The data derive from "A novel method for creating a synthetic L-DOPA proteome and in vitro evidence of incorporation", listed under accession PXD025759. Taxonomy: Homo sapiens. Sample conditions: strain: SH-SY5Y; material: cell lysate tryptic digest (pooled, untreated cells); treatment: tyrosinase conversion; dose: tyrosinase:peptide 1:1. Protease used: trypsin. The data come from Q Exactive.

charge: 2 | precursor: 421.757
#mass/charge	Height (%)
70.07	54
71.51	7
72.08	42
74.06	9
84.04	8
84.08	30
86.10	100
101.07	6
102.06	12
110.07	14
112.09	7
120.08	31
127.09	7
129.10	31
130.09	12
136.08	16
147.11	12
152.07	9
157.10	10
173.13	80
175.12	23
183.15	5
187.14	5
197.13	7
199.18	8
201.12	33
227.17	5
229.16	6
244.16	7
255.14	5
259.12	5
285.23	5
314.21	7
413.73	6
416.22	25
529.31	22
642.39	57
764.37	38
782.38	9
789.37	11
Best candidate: SLLNK(carb)PK
Estimated probability: 90%
PTMs: carbamylation on K5
Formula: C37H67N11O11
Monoisotopic mass: 841.5022 Da
Share of listed intensity explained: 58%
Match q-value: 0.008
Order taken from the database: S1-L2, N4-K5
Assigned peaks:
  147.11 y1
  244.16 y2
  529.31 y4
  642.39 y5
  201.12 b2
  314.21 b3
  129.10 y1-H2O
  130.09 y1-NH3
  173.13 a2
  199.18 int. LL-CO
  227.17 int. LL
  70.07 imm. P
  84.08 imm. K-NH3
  86.10 imm. L/I